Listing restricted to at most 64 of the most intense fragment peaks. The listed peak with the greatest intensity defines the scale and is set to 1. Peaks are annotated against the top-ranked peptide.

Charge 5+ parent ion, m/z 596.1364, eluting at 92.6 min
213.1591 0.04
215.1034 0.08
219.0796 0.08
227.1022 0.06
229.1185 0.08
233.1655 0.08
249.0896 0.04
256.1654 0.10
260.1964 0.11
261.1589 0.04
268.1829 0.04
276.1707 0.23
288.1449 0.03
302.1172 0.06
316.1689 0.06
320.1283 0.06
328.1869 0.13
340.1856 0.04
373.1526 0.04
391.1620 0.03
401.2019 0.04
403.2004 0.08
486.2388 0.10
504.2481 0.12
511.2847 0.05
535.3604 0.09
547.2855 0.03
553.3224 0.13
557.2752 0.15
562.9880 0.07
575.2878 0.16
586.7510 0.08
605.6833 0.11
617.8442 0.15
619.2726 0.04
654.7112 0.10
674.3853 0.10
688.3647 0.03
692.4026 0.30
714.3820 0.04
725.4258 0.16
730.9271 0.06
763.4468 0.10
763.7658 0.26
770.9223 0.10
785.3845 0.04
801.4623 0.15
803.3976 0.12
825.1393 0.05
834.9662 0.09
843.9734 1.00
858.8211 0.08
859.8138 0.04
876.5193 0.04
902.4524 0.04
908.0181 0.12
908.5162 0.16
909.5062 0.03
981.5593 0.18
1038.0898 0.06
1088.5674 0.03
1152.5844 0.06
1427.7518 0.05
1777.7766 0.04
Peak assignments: VI internal at 213.1591 | DV internal at 215.1034 | AM(ox) internal at 219.0796 | PE internal at 227.1022 | LD internal at 229.1185 | IF-28 internal at 233.1655 | M(ox)T internal at 249.0896 | b3 at 256.1654 | y2 at 260.1964 | IF internal at 261.1589 | y4^2+ at 268.1829 | FK internal at 276.1707 | AM(ox)T-18 internal at 302.1172 | AM(ox)T internal at 320.1283 | LDV internal at 328.1869 | PEL internal at 340.1856 | AM(ox)TA internal at 391.1620 | TALD internal at 401.2019 | b4 at 403.2004 | b5-18 at 486.2388 | b5 at 504.2481 | b6-64 at 511.2847 | y4 at 535.3604 | y9^2+ at 553.3224 | b6-18 at 557.2752 | y14^3+ at 562.9880 | b6 at 575.2878 | y15^3+ at 605.6833 | y10^2+ at 617.8442 | y16^3+ at 654.7112 | y11^2+ at 674.3853 | b7 at 688.3647 | y17^3+ at 692.4026 | y18^3+ at 725.4258 | y12^2+ at 730.9271 | y19^3+ at 763.7658 | b8-18 at 785.3845 | y20^3+ at 801.4623 | b8 at 803.3976 | y21^3+ at 825.1393 | y14-18^2+ at 834.9662 | y14^2+ at 843.9734 | y22^3+ at 858.8211 | y15^2+ at 908.0181 | y15^2+ iso1 at 908.5162 | y16^2+ at 981.5593 | y17^2+ at 1038.0898
Proposed peptide: ALAM(ox)TALDVIFKPELLEGIREDFKLK
Certainty: confident
Modifications: oxidation on M4
Formula: C137H226N32O39S
Intensity explained: 87%
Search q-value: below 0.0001
Source protein: Xaa-Arg dipeptidase (PM20D2, Q8IYS1)
Measured neutral mass: 2975.646 Da

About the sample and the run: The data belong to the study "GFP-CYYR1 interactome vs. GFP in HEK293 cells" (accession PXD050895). Source species: Homo sapiens. Enzymatic digestion was performed using trypsin. The instrument was Q Exactive HF-X, and the fragmentation method was HCD.